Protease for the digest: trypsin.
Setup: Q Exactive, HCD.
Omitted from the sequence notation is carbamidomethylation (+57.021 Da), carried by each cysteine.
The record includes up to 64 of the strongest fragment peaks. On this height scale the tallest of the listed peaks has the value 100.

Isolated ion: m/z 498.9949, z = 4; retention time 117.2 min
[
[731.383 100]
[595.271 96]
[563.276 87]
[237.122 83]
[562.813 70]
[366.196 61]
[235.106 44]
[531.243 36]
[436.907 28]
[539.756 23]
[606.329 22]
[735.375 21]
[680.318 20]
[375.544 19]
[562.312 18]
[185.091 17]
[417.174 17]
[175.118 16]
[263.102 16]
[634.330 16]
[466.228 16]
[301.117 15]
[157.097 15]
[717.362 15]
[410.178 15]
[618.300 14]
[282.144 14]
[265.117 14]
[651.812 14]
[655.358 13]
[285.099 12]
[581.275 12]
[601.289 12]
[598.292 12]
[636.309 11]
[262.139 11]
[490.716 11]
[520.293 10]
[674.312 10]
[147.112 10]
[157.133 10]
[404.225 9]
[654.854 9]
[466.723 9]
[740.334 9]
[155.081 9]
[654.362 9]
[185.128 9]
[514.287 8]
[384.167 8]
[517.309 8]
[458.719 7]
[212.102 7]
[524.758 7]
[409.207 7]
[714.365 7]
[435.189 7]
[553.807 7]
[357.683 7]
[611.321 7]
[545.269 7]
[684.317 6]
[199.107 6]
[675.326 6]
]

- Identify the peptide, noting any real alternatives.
  1. M[Oxidation]HVNPSHLEQLQPGFDK [99%]

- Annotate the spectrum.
  147.112 y1, 262.139 y2, 282.144 y5(2+), 285.099 b2, 384.167 b3, 409.207 y3, 410.178 b7(2+), 417.174 internal-PGFD, 466.228 y4, 466.723 b8(2+), 531.243 b9(2+), 545.269 y5-18, 563.276 y5, 595.271 b5, 618.300 b6-64, 651.812 b11(2+), 674.312 y6-17

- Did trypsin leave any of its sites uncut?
  No missed sites.

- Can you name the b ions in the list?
  b2, b3, b5, b7, b8, b9 and b11.